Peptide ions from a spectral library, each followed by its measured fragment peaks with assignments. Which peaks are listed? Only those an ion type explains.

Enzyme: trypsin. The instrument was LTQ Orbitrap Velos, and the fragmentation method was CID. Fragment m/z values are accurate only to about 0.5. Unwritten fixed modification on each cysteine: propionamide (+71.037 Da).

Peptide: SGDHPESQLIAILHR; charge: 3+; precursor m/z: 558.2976
1) 305.3 : 98 y5(2+)
2) 312.2 : 143 y2
3) 361.9 : 106 y6(2+)
4) 419.8 : 82 b8(2+)
5) 425.3 : 323 y3
6) 476.4 : 335 b9(2+)
7) 532.7 : 140 b10(2+)
8) 538.3 : 586 y4
9) 539.4 : 173 y4+i
10) 568.5 : 224 b11(2+)
11) 609.4 : 999 y5
12) 610.4 : 289 y5+i
13) 625.0 : 100 b12(2+)
14) 639.0 : 391 y11(2+)
15) 672.6 : 288 b13-H2O(2+)
16) 722.5 : 324 y6
17) 723.5 : 145 y6+i
18) 750.1 : 128 b14(2+)
19) 838.5 : 969 b8
20) 839.5 : 391 b8+i
21) 951.4 : 466 b9
22) 952.4 : 187 b9+i
23) 1135.6 : 87 b11
Reliability: very strong, 99%